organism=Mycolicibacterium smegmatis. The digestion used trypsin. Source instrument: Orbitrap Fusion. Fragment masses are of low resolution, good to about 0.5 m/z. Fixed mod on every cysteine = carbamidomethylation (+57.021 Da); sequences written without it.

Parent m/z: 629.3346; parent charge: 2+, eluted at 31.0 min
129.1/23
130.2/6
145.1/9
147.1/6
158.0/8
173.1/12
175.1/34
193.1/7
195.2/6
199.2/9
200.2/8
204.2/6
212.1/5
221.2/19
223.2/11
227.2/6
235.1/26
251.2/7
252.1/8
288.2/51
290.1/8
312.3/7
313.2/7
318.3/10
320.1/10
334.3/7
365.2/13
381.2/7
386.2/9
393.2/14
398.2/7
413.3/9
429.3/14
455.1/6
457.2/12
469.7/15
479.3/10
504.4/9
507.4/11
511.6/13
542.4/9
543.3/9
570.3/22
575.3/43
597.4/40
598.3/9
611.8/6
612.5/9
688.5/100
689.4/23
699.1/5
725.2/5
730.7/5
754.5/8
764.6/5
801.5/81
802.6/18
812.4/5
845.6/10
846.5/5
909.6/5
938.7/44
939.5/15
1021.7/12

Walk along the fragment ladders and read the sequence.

For the precursor at m/z 629.3346 in charge state 2+, the neutral mass is 1256.655 Da.

The y ladder begins at 19.018 (water plus a proton) and is read from the C-terminus:
y1 175.1: +156.1 = R
y2 288.2: +113.1 = L/I
y4 504.4: +216.2 = tentatively D + T, or E + S, order unknown
y5 575.3: +70.9 = A
y6 688.5: +113.2 = L/I
y7 801.5: +113.0 = L/I
y8 938.7: +137.2 = H
Remainder from the last y ion to MH+: 319.0 = tentatively R + Y, order unknown

b ions in order from the N-terminus, measured from a proton (1.007):
b2 173.1: +172.1 = tentatively A + T, or D + G, order unknown
b3 320.1: +147.0 = possibly F, or M(+15.99)
b4 457.2: +137.1 = H
b5 570.3: +113.1 = L/I
b7 754.5: +184.2 = tentatively A + L/I, or P + S, order unknown

Combined: [172.1 Da][147.0 Da]HLLA[216.2 Da]LR. These steps give only the mass of each gap. Read L as L or I.

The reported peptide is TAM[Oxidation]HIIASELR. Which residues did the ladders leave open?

TA accounts for the 172.1 gap (calc. 172.085).
M[Oxidation] accounts for the 147.0 gap (calc. 147.035).
SE accounts for the 216.2 gap (calc. 216.075).
Peptide mass: 1256.655 Da (calculated).

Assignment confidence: 0.99
Fragment matches:
a2 145.1
y1-17 158.0
b2 173.1
y1 175.1
y2 288.2
b3 320.1
a4 429.3
b4 457.2
y8^2+ 469.7
y4 504.4
b10^2+ or a5 542.4
b5 570.3
y5 575.3
y6 688.5
y6 13C 689.4
b7 754.5
y7 801.5
y7 13C 802.6
y8 938.7
y8 13C 939.5